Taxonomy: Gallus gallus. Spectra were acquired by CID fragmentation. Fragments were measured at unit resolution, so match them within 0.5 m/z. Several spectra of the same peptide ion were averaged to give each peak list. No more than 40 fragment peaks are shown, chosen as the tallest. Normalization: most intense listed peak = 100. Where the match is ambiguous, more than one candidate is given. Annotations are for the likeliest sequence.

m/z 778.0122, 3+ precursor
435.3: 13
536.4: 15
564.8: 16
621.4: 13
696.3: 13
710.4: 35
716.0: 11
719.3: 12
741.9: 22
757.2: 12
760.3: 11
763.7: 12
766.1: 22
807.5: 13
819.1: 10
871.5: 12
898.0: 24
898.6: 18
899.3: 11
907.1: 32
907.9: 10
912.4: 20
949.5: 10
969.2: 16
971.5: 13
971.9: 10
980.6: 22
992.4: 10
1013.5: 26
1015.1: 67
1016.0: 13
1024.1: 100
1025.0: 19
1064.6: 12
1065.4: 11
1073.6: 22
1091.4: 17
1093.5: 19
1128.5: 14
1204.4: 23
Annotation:
435.3  y4
536.4  y5
696.3  y6
912.4  y8
1128.5  y10
564.8  y10 2+
621.4  y11 2+
807.5  y14 2+
871.5  y15 2+
907.1  y16 2+
980.6  y17 2+
1024.1  y18 2+
719.3  b7
992.4  b9
1091.4  b10
710.4  b13 2+
819.1  b15 2+
899.3  b16 2+
949.5  b17 2+
1013.5  b19 2+
1093.5  b20 2+
1015.1  y18-H2O 2+
969.2  b18-H2O 2+
1073.6  y19 2+ or b10-H2O
Leading candidate: DAVSFAQSWVISEDTC[Carbamidomethyl]TGAC[Carbamidomethyl]K, probability 99%
Modified residues: carbamidomethylation on C16 and carbamidomethylation on C20